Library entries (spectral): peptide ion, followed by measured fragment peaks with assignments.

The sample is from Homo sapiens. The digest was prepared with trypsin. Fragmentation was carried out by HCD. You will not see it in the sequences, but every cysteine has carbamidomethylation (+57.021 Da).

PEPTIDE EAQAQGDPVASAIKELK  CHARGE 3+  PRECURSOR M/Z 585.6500
pico m/z 1227.692, int. 92 y12
pico m/z 1055.645, int. 368 y10
pico m/z 982.462, int. 188
pico m/z 958.589, int. 117 y9
pico m/z 859.524, int. 776 y8
pico m/z 815.430, int. 262
pico m/z 788.492, int. 318 y7
pico m/z 724.365, int. 99
pico m/z 713.414, int. 119
pico m/z 701.455, int. 136 y6
pico m/z 669.374, int. 115 y13-18(2+)
pico m/z 655.353, int. 107
pico m/z 630.415, int. 167 y5
pico m/z 600.334, int. 150
pico m/z 528.328, int. 303 y10(2+)
pico m/z 517.339, int. 211 y4
pico m/z 482.201, int. 115
pico m/z 426.231, int. 99 internal-PVASA
pico m/z 382.172, int. 152 b4-18
pico m/z 381.141, int. 95
pico m/z 372.151, int. 114 internal-AQGD
pico m/z 371.230, int. 178 y3-18
pico m/z 343.199, int. 95 internal-ASAI
pico m/z 337.151, int. 130
pico m/z 329.144, int. 164 b3
pico m/z 311.135, int. 999 b3-18
pico m/z 304.162, int. 147
pico m/z 301.115, int. 127 internal-QGD
pico m/z 288.203, int. 353
pico m/z 283.140, int. 114
pico m/z 283.104, int. 121
pico m/z 277.119, int. 114
pico m/z 270.109, int. 126 internal-GDP
pico m/z 268.166, int. 139 internal-PVA
pico m/z 260.197, int. 247 y2
pico m/z 249.124, int. 139
pico m/z 243.133, int. 181
pico m/z 242.186, int. 95 y2-18
pico m/z 215.139, int. 183
pico m/z 212.102, int. 154
pico m/z 201.124, int. 117
pico m/z 200.103, int. 590
pico m/z 199.108, int. 105
pico m/z 197.129, int. 348
pico m/z 193.097, int. 265
pico m/z 185.165, int. 95
pico m/z 183.077, int. 581 b2-18
pico m/z 175.119, int. 461
pico m/z 173.129, int. 135
pico m/z 173.093, int. 284 a2
pico m/z 169.134, int. 564
pico m/z 157.134, int. 118
pico m/z 155.082, int. 607
pico m/z 147.113, int. 375 y1
pico m/z 136.076, int. 748
pico m/z 130.087, int. 237 y1-17
pico m/z 130.066, int. 99
pico m/z 129.103, int. 965 y1-18
pico m/z 129.066, int. 284
pico m/z 120.081, int. 771
pico m/z 115.087, int. 115
pico m/z 110.072, int. 369
pico m/z 102.056, int. 231 a1
pico m/z 101.072, int. 723 immonium Q
Reliability: 0.99

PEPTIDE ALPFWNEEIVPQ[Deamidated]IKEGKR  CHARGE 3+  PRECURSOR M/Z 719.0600
pico m/z 1297.767, int. 50 y11
pico m/z 1239.691, int. 38
pico m/z 1238.670, int. 37
pico m/z 1168.725, int. 71 y10
pico m/z 1055.636, int. 188 y9
pico m/z 1015.488, int. 86
pico m/z 1004.577, int. 53
pico m/z 986.529, int. 194 y16(2+) 13C
pico m/z 986.028, int. 147 y16(2+)
pico m/z 956.567, int. 999 y8
pico m/z 940.572, int. 165
pico m/z 939.561, int. 38
pico m/z 938.469, int. 103
pico m/z 937.499, int. 109 y15(2+)
pico m/z 916.418, int. 182
pico m/z 899.386, int. 58
pico m/z 863.965, int. 272 y14(2+)
pico m/z 859.518, int. 52 y7
pico m/z 855.460, int. 47 y14-17(2+)
pico m/z 803.335, int. 218
pico m/z 791.377, int. 97
pico m/z 786.309, int. 65
pico m/z 770.928, int. 142 y13(2+)
pico m/z 731.456, int. 116
pico m/z 714.408, int. 74 y12(2+) 13C
pico m/z 713.906, int. 60 y12(2+)
pico m/z 710.409, int. 36
pico m/z 676.358, int. 57
pico m/z 674.290, int. 96
pico m/z 657.687, int. 326 y16(3+)
pico m/z 649.389, int. 63 y11(2+)
pico m/z 618.371, int. 145
pico m/z 584.864, int. 51 y10(2+)
pico m/z 545.246, int. 56
pico m/z 528.321, int. 84 y9(2+)
pico m/z 490.277, int. 83
pico m/z 486.218, int. 83
pico m/z 478.787, int. 566 y8(2+)
pico m/z 476.272, int. 46
pico m/z 470.788, int. 101
pico m/z 431.208, int. 76
pico m/z 373.135, int. 102
pico m/z 363.186, int. 39
pico m/z 339.202, int. 42
pico m/z 334.155, int. 36
pico m/z 261.091, int. 57
pico m/z 245.128, int. 258
pico m/z 244.090, int. 52
pico m/z 233.095, int. 53
pico m/z 226.118, int. 118
pico m/z 217.133, int. 350
pico m/z 207.112, int. 43
pico m/z 199.107, int. 39
pico m/z 185.128, int. 83 b2
pico m/z 175.119, int. 77 y1
pico m/z 175.087, int. 43
pico m/z 171.112, int. 41
pico m/z 159.091, int. 158 immonium W
pico m/z 157.133, int. 279 a2
pico m/z 147.113, int. 50
pico m/z 136.076, int. 122
pico m/z 130.065, int. 47
pico m/z 129.102, int. 170
pico m/z 120.081, int. 133 immonium F
Reliability: 0.90